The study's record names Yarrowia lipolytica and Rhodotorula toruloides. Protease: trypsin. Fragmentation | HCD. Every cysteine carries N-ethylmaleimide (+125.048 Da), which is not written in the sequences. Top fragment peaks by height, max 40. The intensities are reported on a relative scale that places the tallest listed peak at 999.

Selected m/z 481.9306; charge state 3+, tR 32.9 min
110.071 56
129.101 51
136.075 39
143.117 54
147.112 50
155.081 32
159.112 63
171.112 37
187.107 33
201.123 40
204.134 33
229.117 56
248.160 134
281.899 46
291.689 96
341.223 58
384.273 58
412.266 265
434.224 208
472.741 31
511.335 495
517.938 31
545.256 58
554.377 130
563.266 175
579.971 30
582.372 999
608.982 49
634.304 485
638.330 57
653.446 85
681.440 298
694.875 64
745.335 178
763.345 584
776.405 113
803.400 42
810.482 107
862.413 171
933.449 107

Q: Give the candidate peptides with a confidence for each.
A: RAAIVAVEAEGETK - 99%

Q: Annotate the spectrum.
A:
147.112 y1
248.160 y2
434.224 y4
563.266 y5
634.304 y6
763.345 y7
862.413 y8
933.449 y9
412.266 b4
511.335 b5
582.372 b6
291.689 b6^2+
681.440 b7
341.223 b7^2+
810.482 b8
129.101 y1-18
545.256 y5-18
745.335 y7-18
384.273 a4
554.377 a6
653.446 a7
143.117 int(VA-28)
171.112 int(VA)
201.123 int(VE-28)
229.117 int(VE)